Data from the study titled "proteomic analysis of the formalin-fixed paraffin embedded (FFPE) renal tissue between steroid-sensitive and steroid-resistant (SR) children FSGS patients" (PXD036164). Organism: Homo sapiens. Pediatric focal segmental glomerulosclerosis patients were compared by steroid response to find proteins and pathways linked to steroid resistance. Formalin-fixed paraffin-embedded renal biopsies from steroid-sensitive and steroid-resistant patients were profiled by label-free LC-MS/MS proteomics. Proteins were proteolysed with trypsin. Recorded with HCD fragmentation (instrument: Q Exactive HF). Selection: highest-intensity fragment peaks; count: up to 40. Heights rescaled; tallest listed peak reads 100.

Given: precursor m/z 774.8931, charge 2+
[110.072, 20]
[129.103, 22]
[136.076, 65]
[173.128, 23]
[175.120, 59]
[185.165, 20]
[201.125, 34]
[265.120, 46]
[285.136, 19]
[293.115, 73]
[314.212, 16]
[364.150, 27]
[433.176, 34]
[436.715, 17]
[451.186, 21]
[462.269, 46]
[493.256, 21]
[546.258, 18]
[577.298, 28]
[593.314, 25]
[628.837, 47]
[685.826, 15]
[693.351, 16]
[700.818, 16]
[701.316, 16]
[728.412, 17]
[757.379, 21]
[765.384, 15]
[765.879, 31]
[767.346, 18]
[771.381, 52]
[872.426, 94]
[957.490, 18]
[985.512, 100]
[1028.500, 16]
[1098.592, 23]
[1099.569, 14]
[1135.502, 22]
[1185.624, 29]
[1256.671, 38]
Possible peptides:
1. YEASILTH(cam)DSSIR, likely
Neutral mass: 1547.772 Da
Peak labels: [(110.072, "imm(H)"), (136.076, "imm(Y)"), (173.128, "int. SI-CO"), (175.120, "y1"), (201.125, "int. SI"), (265.120, "a2"), (293.115, "b2"), (364.150, "b3"), (433.176, "b4-H2O"), (436.715, "y7++"), (451.186, "b4"), (462.269, "y4"), (493.256, "y8++"), (546.258, "b5-H2O"), (577.298, "y5"), (593.314, "y10++"), (628.837, "y11++"), (693.351, "y12++"), (765.879, "parent-H2O++"), (771.381, "y6"), (872.426, "y7"), (985.512, "y8"), (1098.592, "y9"), (1185.624, "y10"), (1256.671, "y11")]